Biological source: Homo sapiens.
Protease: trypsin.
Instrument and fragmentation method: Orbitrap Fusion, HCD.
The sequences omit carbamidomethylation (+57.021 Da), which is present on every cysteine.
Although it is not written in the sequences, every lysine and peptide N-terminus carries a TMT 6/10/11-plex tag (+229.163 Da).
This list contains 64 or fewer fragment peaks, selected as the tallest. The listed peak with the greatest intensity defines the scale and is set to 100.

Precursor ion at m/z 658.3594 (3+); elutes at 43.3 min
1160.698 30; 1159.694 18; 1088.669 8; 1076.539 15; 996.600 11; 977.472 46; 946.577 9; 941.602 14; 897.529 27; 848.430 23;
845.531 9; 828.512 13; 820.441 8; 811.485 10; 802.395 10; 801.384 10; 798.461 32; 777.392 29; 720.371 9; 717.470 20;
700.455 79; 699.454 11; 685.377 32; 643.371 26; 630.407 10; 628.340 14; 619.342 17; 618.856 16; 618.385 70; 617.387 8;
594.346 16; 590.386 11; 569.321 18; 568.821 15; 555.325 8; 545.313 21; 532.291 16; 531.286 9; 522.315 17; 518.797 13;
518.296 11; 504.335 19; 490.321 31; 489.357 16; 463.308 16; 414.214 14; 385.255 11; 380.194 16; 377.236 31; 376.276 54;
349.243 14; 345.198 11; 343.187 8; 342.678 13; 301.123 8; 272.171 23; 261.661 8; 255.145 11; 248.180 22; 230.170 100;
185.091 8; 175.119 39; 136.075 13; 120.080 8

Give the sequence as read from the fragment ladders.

Precursor at m/z 658.3594 and 3+, hence neutral mass 1972.056 Da.

y ions in order from the C-terminus, measured from water plus a proton (19.018):
y1 175.119: +156.101 = R
y2 272.171: +97.052 = P
y3 385.255: +113.084 = L/I
y4 522.315: +137.060 = H
y5 685.377: +163.062 = Y
y6 798.461: +113.084 = L/I
y7 897.529: +99.068 = V
y8 996.600: +99.071 = V
Last y ion to MH+: 976.46 = a gap that this step does not resolve

We read the b series from the N-terminus, starting from a proton (1.007):
b 532.291: +531.284 = a gap that this step does not resolve
b 720.371: +188.080 = maybe G + M, or S + T; order not shown
b 777.392: +57.021 = G
b 848.430: +71.038 = A
b 977.472: +129.042 = E
b 1076.539: +99.067 = V

Sequence with mass gaps: [531.284 Da][188.080 Da]GAEVVLYHLPR. Mass does not tell L from I, so L stands for either.

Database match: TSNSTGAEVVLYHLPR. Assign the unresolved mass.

[TMT6plex]-TSN weighs 531.286, for the gap of 531.284.
ST weighs 188.080, for the gap of 188.080.
The whole peptide comes to 1972.058 Da, against 1972.056 measured.

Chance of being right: 0.99
Fragment ions: 175.119 y1 | 272.171 y2 | 385.255 y3 | 522.315 y4 | 261.661 y4^2+ | 685.377 y5 | 798.461 y6 | 897.529 y7 | 996.600 y8 | 532.291 b3 | 720.371 b5 | 777.392 b6 | 848.430 b7 | 977.472 b8 | 1076.539 b9 | 255.145 y2-NH3 | 820.441 a7 | 414.214 int. LYH | 136.075 imm(Y) | 230.170 cleaved tag